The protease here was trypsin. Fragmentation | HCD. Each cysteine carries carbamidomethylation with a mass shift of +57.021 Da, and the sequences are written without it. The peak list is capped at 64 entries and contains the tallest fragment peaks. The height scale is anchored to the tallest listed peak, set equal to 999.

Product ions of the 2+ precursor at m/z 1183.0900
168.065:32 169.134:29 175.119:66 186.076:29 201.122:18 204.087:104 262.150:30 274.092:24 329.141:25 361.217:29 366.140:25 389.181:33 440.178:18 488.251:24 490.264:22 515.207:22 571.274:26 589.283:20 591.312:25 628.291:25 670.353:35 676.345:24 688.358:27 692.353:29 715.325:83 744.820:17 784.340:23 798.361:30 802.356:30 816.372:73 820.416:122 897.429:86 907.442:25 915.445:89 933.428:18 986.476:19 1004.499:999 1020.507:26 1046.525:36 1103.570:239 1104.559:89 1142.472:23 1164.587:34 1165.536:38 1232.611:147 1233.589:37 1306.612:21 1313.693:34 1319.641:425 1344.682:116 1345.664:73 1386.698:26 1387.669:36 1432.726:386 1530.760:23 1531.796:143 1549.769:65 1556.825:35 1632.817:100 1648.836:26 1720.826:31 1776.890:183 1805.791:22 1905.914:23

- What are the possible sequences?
  ISSATEGSTVLSEVPSGATTEVSR - secure, 99%

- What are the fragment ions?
  175.119,y1
201.122,b2
262.150,y2
361.217,y3
490.264,y4
571.274,b6-18
589.283,b6
591.312,y5
628.291,b7-18
692.353,y6
715.325,b8-18
816.372,b9-18
820.416,y8
907.442,y9
915.445,b10-18
986.476,y10-18
1004.499,y10
1046.525,b11
1103.570,y11
1232.611,y12
1319.641,y13
1432.726,y14
1531.796,y15
1632.817,y16
1776.890,y18
1905.914,y19

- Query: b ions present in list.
  b2, b6 and b11.